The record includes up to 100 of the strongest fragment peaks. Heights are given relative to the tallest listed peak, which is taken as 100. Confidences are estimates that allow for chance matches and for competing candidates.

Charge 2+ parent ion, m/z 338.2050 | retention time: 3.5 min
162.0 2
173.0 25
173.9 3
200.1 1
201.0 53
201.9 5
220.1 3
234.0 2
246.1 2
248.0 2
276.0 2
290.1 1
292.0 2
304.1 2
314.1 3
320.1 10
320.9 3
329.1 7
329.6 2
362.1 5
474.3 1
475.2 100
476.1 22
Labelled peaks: no ion series assigned
Best match: unidentified
Neutral mass: 674.395 Da

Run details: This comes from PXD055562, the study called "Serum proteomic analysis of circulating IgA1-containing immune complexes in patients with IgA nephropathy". The sample originates from Homo sapiens. The study asks which serum proteins travel with IgA1 in circulating immune complexes in IgA nephropathy. Serum IgA1 from patients and healthy controls was purified and separated by size exclusion chromatography into three molecular forms: immune complexes, polymeric IgA1 and monomeric IgA1. Each form was proteolytically digested and its proteome profiled by LC-MS. Cleavage enzyme: trypsin. These spectra were measured on LTQ Orbitrap Velos. The fragment scans are low resolution (about ±0.5 m/z).